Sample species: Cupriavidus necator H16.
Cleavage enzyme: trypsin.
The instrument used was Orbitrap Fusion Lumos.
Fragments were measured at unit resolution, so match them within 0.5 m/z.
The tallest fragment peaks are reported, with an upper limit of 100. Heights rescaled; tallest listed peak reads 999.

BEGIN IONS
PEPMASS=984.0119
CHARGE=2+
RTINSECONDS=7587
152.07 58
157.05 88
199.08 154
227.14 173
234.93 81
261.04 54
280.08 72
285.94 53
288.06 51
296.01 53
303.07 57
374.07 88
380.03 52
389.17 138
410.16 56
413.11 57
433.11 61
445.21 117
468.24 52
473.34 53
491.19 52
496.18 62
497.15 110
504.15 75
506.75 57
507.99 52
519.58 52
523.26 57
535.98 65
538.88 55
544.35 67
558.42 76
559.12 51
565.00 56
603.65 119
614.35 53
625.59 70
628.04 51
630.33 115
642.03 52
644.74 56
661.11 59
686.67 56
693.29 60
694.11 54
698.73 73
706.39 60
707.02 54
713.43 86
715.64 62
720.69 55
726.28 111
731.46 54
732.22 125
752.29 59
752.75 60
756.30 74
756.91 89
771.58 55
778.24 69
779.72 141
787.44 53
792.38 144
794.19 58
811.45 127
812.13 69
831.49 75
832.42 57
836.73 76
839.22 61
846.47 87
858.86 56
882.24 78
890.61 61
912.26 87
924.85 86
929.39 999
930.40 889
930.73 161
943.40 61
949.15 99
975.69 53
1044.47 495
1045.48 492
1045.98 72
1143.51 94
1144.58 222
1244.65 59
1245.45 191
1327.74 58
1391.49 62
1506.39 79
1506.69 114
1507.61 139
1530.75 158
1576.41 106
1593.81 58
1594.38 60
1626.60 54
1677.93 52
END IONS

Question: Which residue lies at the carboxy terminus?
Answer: Arginine, i.e. R.

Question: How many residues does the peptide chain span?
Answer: A total of 18 residues.

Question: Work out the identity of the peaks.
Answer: y2 +LR = 288.06; y3 +T = 389.17; y6 +GAI = 630.33; y7 +T = 731.46; y8 +T = 832.42; y9 +P = 929.39; y10 +D = 1044.47; y11 +V = 1143.51; y12 +T = 1244.65; y14 +DM[Oxidation] = 1506.69; y15 +S = 1593.81; b2 +LL = 227.14; b3 +F = 374.07; y1-H2O = 157.05; y7-H2O = 713.43; a2 = 199.08

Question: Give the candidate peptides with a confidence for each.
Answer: LLFSDM[Oxidation]TVDPTTGAITLR - 99%